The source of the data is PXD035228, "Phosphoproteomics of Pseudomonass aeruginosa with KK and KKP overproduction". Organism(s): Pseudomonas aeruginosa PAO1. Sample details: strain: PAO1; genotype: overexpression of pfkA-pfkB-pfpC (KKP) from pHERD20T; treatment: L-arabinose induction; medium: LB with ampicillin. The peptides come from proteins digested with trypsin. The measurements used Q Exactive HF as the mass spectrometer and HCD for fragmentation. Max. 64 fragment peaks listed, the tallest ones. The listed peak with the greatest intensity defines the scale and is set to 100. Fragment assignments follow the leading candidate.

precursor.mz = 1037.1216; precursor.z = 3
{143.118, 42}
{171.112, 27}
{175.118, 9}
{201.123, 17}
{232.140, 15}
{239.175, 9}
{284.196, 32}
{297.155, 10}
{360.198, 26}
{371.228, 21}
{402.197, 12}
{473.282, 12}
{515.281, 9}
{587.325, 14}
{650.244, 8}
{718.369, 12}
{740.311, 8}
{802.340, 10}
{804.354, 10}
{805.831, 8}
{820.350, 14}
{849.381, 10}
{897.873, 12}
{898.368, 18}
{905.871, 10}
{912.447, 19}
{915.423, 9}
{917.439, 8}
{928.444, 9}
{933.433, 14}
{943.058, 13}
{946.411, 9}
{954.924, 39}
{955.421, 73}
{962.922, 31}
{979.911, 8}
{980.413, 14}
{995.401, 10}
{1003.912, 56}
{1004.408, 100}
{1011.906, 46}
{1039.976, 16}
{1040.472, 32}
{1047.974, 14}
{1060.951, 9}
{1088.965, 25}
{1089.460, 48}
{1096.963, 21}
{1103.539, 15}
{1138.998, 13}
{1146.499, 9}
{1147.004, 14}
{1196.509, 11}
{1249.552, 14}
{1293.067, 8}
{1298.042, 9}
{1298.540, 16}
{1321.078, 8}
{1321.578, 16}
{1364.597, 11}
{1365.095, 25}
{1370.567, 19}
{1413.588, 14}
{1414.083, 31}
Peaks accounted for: a2 143.118; b2 171.112; y1 175.118; int(IS) 201.123; y2 232.140; b3 284.196; y4 360.198; b4 371.228; y5 473.282; b6 515.281; y6 587.325; y7 718.369; y17++ 897.873; y17++ isotope 898.368; y9 912.447; b10-H2O 915.423; b10 933.433; y19-H3PO4++ 954.924; y19-H3PO4++ isotope 955.421; y29+++ 980.413; y19-NH3++ 995.401; y19++ 1003.912; y19++ isotope 1004.408; y21-H3PO4++ 1039.976; y21-H3PO4++ isotope 1040.472; y21++ 1088.965; y21++ isotope 1089.460; b12 1103.539; b24++ 1196.509; y25++ 1298.042; y25++ isotope 1298.540; y27-H3PO4++ 1321.078; y27-H3PO4++ isotope 1321.578; y28-H3PO4++ 1364.597; y28-H3PO4++ isotope 1365.095; y28++ 1413.588; y28++ isotope 1414.083
Top hit: GLISGSGM[+15.9949]DVGLPDGQMGNS[+79.9663]EVGHMNLGAGR
Estimated confidence: 95%
PTMs: oxidation on M8 and phosphorylation on S20
Theoretical neutral mass: 3108.3464 Da
Error: -1.1 ppm
Explained intensity: 71%
Backbone bonds with an ion: 14 of 30
Source protein: 2,3-bisphosphoglycerate-independent phosphoglycerate mutase (gpmI, Q9HU53)
Observed mass: 3108.343 Da
Peptide ends: one end was not made by the enzyme